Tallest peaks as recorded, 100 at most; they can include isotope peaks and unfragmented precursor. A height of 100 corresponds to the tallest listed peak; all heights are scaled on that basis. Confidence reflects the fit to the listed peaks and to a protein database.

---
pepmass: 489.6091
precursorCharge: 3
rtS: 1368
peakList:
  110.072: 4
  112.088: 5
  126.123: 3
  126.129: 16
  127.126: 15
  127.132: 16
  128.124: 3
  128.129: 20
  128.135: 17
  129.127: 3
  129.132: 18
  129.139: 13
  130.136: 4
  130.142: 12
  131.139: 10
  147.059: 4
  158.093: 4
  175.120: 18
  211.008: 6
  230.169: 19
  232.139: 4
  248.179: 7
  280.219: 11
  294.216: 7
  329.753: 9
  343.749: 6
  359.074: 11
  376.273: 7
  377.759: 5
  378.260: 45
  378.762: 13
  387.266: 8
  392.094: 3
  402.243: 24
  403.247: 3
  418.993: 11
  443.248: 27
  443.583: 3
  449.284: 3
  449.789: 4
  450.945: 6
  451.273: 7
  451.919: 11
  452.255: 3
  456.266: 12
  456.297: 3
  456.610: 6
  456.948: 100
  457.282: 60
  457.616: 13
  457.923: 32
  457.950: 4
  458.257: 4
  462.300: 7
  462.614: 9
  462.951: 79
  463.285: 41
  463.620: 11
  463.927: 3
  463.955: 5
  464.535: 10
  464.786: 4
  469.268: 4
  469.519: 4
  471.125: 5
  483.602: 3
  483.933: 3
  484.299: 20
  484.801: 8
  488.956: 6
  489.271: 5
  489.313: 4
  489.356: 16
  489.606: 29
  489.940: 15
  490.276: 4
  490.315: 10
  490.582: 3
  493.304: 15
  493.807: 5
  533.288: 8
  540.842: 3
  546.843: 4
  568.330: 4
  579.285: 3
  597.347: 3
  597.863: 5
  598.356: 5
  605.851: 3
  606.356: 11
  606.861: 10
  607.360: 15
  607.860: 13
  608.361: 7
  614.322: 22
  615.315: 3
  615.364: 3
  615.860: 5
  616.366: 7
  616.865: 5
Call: [+229.1629]-K[+229.1629]VS[+79.9663]PDLNR (very strong, 99%)
PTMs: a TMT 6/10/11-plex tag on the N-terminus, a TMT 6/10/11-plex tag on K1 and phosphorylation on S3 | Error: -0.3 ppm | Explained intensity: 51% | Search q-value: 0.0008 | Precursor neutral mass: 1465.805 Da | Order taken from the database: P4-D5, L6-N7
Fragment annotation: tag reporter at 126.123 | tag reporter at 126.129 | tag reporter at 127.126 | tag reporter at 127.132 | tag reporter at 128.124 | tag reporter at 128.129 | tag reporter at 128.135 | tag reporter at 129.127 | tag reporter at 129.132 | tag reporter at 129.139 | tag reporter at 130.136 | tag reporter at 130.142 | tag reporter at 131.139 | y1-NH3 at 158.093 | y1 at 175.120 | whole tag at 230.169 | b1^2 at 294.216 | b2^2 at 343.749 | b3-H3PO4^2 at 378.260 | b3-H3PO4^2 isotope at 378.762 | y3 at 402.243 | y3 isotope at 403.247 | precursor-H3PO4^3 at 456.948 | precursor-H3PO4^3 isotope at 457.282 | precursor-H3PO4^3 2nd isotope at 457.616 | precursor-H3PO4^3 3rd isotope at 457.950 | precursor-H2O^3 at 483.602 | precursor-H2O^3 isotope at 483.933 | b5-H3PO4^2 at 484.299 | b5-H3PO4^2 isotope at 484.801 | precursor^3 at 489.606 | precursor^3 isotope at 489.940 | precursor^3 2nd isotope at 490.276 | b5^2 at 533.288 | b6-H3PO4^2 at 540.842 | b7-H3PO4^2 at 597.863 | y5 at 614.322

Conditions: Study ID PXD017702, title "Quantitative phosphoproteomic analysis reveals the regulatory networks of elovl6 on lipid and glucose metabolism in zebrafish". Sample: Danio rerio. The sample: material: liver; extract: IMAC phosphopeptide enrichment; tmt mix: wild type and elovl6 knockout livers. The proteins had been digested by trypsin. Fragmentation: HCD; instrument: Q Exactive Plus.